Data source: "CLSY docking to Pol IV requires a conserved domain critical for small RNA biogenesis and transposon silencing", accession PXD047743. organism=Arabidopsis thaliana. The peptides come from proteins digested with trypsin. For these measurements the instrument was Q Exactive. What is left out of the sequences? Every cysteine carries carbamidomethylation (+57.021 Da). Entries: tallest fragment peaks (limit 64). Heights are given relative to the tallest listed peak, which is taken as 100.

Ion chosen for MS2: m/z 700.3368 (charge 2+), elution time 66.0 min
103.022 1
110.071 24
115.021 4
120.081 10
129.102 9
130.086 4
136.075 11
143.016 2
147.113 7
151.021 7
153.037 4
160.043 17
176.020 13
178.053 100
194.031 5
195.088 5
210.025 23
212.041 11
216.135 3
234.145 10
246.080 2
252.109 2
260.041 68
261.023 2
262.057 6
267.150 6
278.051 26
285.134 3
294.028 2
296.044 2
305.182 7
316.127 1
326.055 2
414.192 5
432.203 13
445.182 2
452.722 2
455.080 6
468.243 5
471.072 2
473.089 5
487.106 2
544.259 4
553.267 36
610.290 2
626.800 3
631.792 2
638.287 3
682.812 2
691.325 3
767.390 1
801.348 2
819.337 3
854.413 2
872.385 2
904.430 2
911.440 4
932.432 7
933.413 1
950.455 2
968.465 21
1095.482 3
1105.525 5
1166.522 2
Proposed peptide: FFHGGSEGLYASK
Match probability: 99%
Alternative assignments: none
Modified residues: none
Intensity explained: 38%
Backbone bonds with an ion: 11 of 12
Precursor neutral mass: 1398.659 Da
Residues whose order the peaks leave open: E7-G8
Peak labels:
y1: 147.113
y2: 234.145
y3: 305.182
y4: 468.243
y7: 767.390
y8: 854.413
y9: 911.440
y10: 968.465
y11: 1105.525
y11^2: 553.267
y12^2: 626.800
b3: 432.203
b8: 819.337
b9: 932.432
b10: 1095.482
b11: 1166.522
y1-H2O: 129.102
y1-NH3: 130.086
y2-H2O: 216.135
y10-H2O: 950.455
y11-H2O^2: 544.259
b3-H2O: 414.192
a2: 267.150
a9: 904.430
p-H2O^2: 691.325
int. HGG: 252.109
immonium H: 110.071
immonium F: 120.081
immonium Y: 136.075